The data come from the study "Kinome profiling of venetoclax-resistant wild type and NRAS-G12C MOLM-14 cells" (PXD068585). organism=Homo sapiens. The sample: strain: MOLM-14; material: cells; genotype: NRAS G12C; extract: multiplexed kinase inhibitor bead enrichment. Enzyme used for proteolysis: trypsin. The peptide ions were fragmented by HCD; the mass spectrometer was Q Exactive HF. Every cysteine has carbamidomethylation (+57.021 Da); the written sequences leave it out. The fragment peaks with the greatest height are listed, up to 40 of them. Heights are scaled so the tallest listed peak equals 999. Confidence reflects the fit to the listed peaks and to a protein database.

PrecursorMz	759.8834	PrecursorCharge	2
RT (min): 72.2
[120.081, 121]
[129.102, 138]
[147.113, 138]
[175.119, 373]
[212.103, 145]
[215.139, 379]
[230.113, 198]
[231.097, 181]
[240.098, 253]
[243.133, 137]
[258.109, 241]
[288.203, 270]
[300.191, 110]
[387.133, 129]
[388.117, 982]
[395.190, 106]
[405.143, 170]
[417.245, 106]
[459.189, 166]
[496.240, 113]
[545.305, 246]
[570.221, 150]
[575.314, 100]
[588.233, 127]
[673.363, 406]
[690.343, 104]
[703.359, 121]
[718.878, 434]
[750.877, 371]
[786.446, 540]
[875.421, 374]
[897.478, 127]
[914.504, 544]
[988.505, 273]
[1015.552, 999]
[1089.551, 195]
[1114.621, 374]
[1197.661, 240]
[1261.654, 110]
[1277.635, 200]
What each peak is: {"y1 +R": 175.119, "y2 +L": 288.203, "y3 +E": 417.245, "y4 +Q": 545.305, "y5 +Q": 673.363, "y6 +L": 786.446, "y7 +Q": 914.504, "y8 +T": 1015.552, "y9 +V": 1114.621, "y10 +M(ox)": 1261.654, "b2 +QE": 258.109, "b3 +M(ox)": 405.143, "y7-NH3": 897.478, "y10-CH4SO": 1197.661, "b2-H2O": 240.098, "b3-H2O": 387.133, "b3-NH3": 388.117, "b5-NH3": 588.233, "a2": 230.113, "prec-H2O++": 750.877, "int(EL-CO)": 215.139, "int(EL)": 243.133}
Peptide: QEM(ox)VTQLQQELR - very high, 99%
Formula: C62H107N19O23S
Precursor mass error: +1.0 ppm
Intensity explained: 70%
Bond coverage: 10 of 11
Protein: Tyrosine-protein kinase Fes/Fps (FES, P07332)
Residues: 328-339
Protein's organism: Homo sapiens
Order taken from the database: Q1-E2